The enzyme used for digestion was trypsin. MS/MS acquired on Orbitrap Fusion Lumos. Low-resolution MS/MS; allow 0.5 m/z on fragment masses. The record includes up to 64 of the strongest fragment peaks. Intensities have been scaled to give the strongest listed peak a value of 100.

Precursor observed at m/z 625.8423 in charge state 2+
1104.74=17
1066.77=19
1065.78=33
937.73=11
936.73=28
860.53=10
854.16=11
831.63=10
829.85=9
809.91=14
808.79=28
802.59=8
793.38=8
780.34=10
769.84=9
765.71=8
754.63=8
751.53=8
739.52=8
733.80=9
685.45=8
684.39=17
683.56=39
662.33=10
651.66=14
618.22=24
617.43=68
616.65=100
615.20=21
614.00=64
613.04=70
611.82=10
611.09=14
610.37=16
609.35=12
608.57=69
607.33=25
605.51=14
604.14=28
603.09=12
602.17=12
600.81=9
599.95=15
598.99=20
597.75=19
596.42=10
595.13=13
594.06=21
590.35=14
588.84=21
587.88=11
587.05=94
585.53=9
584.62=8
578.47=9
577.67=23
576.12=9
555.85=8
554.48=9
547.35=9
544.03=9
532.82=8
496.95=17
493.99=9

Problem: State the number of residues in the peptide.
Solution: A total of 12 residues.

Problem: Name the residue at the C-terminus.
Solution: Lysine (K).

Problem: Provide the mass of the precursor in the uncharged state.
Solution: Applying (m/z − 1.00728) × 2 yields 1249.670 Da.

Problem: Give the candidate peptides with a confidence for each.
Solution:
1. GKEQGFTVSVAK: 0.95

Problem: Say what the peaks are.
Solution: 616.65 = precursor-H2O(2+); 751.53 = y7; 936.73 = y9; 937.73 = y9 isotope; 1065.78 = y10; 1066.77 = y10 isotope; 1104.74 = b11

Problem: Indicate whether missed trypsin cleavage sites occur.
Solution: Cleavage was missed after K2, for a total of 1.

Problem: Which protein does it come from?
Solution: Dihydrolipoyl dehydrogenase (SELMODRAFT_134914, D8T9F7), residues 395 to 406 (other genes whose proteins hold it: 1).

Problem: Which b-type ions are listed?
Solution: b11.

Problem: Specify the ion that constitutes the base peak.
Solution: m/z 616.65 is assigned as precursor-H2O(2+), that is, the whole peptide after loss of water.